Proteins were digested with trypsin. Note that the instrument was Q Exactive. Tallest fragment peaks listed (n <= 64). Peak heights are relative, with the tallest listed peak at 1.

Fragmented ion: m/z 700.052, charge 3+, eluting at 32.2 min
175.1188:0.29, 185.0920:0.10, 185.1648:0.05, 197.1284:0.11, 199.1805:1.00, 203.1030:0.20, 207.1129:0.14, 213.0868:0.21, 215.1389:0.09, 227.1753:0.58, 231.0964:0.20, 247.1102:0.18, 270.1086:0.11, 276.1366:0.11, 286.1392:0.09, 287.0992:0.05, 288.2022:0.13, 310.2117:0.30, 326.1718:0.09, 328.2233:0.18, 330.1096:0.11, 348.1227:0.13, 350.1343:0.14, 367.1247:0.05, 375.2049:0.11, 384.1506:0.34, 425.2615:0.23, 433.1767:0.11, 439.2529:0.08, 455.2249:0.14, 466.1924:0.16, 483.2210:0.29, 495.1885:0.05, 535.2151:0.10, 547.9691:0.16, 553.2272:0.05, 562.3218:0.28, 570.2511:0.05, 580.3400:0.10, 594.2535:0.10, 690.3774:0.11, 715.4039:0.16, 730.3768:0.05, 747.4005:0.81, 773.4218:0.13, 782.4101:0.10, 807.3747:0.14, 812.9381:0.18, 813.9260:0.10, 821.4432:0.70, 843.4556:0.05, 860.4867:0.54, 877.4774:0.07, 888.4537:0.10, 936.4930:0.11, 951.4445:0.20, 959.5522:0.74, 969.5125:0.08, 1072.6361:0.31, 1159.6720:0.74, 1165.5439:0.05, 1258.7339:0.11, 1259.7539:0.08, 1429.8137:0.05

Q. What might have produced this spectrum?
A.
* LLTEPDGNVSIVLGQHHIR - 99%

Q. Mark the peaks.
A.
mz,ion
175.12,y1
185.09,int. PD-CO
197.13,int. LT-H2O
199.18,a2
203.10,int. TE-CO
213.09,int. PD
215.14,int. LT
227.18,b2
231.10,int. TE
270.11,int. PDG
287.10,int. DGN
288.20,y2
310.21,b3-H2O
328.22,b3
384.15,int. PDGN
425.26,y3
439.25,b4-H2O
483.22,int. PDGNV
562.32,y4
570.25,int. PDGNVS
580.34,y10(2+)
690.38,y5
715.40,y13(2+)
730.38,y6-NH3
747.40,y6
812.94,y15-NH3(2+)
821.44,y15(2+)
843.46,y7-NH3
860.49,y7
936.49,y17(2+)
959.55,y8
1072.64,y9
1159.67,y10
1258.73,y11
1429.81,y13